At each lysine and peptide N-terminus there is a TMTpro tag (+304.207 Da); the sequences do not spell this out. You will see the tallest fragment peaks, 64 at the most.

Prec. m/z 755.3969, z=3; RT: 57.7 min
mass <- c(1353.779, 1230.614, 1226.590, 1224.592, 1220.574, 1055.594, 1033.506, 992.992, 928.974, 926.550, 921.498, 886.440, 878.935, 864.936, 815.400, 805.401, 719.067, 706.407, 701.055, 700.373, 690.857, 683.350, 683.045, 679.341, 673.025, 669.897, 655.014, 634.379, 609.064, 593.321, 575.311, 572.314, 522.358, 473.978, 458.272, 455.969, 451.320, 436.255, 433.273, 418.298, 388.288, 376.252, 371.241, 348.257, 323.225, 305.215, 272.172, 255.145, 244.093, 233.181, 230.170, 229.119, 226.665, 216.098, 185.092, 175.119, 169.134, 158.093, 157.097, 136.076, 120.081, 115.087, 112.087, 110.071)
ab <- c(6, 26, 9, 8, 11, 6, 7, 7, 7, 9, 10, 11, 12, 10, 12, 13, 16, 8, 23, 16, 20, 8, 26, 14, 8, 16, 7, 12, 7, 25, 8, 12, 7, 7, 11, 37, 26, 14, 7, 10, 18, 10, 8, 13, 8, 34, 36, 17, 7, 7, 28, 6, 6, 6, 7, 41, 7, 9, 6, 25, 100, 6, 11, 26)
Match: SNSISQIPSLEEMQQLR - 90%
Elemental formula: C89[13C]7H163N25[15N]2O33S; Precursor error: -5.0 ppm; Backbone bonds with an ion: 5 of 16; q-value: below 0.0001; Protein: TGF-beta-activated kinase 1 and MAP3K7-binding protein 2 (TAB2, Q9NYJ8); Residues: 580-596; Stretches of unproven order: S1-S3, S5-Q6, P8-L16
Peak assignments: 175.119 -> y1 | 1230.614 -> y10 | 593.321 -> b3 | 706.407 -> b4 | 921.498 -> b6 | 158.093 -> y1-NH3 | 575.311 -> b3-H2O | 112.087 -> imm R-NH3 | 305.215 -> tag ion

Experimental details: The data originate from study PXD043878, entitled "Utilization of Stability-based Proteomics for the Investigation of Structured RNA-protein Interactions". Sample source (organism): Homo sapiens. Sample details: strain: LNCaP; material: nuclear lysate. Digested with trypsin. The measurements used Orbitrap Exploris 480 as the mass spectrometer and HCD for fragmentation.